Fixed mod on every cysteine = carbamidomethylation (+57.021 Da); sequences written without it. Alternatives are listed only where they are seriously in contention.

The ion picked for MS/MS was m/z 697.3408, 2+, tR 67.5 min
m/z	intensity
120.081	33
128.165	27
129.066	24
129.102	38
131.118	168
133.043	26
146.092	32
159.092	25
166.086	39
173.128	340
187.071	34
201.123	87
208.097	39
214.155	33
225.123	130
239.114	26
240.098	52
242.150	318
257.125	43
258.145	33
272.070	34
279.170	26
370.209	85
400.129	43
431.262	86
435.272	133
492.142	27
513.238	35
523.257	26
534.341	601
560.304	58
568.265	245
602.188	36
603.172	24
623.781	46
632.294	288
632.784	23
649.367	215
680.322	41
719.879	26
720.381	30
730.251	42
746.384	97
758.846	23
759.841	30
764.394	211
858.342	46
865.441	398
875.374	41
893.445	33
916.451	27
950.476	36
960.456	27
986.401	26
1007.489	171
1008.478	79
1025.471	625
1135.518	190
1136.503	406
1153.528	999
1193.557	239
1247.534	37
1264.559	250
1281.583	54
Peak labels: F immonium 120.081 | y1-H2O 129.102 | W immonium 159.092 | a2 173.128 | b2 201.123 | b3 258.145 | y4 431.262 | y5 560.304 | y6 746.384 | y7 893.445 | y8 950.476 | y9 1007.489 | y11 1193.557
Plausible peptides:
1) SIGEGGFWEGQVK (0.99)
Monoisotopic mass: 1392.6674 Da
Share of listed intensity explained: 16%
Cleavages seen: 8 of 12
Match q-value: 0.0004
Protein match: SH3 and multiple ankyrin repeat domains protein 1 (SHANK1, Q9Y566)
Protein positions: 585-597
Measured neutral mass: 1392.667 Da

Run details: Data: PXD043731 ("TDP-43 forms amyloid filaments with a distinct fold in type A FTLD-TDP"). Derived from Homo sapiens. enzyme=chymotrypsin. Setup: Orbitrap Eclipse, HCD.